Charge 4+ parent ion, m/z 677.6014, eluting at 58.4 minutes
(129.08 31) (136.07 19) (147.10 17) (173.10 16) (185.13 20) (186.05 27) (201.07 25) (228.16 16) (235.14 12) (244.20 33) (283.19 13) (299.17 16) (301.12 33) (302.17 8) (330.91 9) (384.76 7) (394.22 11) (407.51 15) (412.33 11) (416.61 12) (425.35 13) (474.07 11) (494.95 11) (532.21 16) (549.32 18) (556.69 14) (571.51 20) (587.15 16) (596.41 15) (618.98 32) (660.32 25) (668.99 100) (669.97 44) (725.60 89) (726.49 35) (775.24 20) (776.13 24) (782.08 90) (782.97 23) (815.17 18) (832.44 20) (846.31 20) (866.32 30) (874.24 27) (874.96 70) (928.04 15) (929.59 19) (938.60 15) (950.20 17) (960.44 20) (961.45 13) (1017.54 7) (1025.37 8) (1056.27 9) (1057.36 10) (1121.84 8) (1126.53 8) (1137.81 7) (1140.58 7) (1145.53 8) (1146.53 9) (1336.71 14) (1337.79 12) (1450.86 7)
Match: LRDFQDGQGQLIYYERPDLVGPK (high)
Error: -0.0 ppm | Bond coverage: 10 of 22 | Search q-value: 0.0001 | Species: Xenopus laevis | Neutral mass: 2706.376 Da
Assigned peaks: y1-H2O = 129.08, imm(Y) = 136.07, y1 = 147.10, y2 = 244.20, y3-H2O = 283.19, y3 = 301.12, b5++ = 330.91, b7++ = 416.61, b4 = 532.21, b5 = 660.32, y11++ = 668.99, y12++ or y7 = 725.60, b6 or y20+++ = 775.24, y13++ = 782.08, b7 = 832.44, y14++ = 846.31, y15++ = 874.96, y16-H2O++ = 929.59, y16++ = 938.60, b8 = 960.44, b8 isotope = 961.45, b9 = 1017.54, b10 = 1145.53, y11 = 1336.71, y11 isotope = 1337.79

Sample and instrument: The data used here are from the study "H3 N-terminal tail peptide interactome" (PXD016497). The sample is from Xenopus laevis. Sample details: material: egg extract; extract: biotinylated H3.3 N-terminal tail peptide pull-down, streptavidin beads. Proteolysis: trypsin. Fragmentation by HCD; spectra measured on Orbitrap Fusion. Fragment m/z values are accurate only to about 0.5.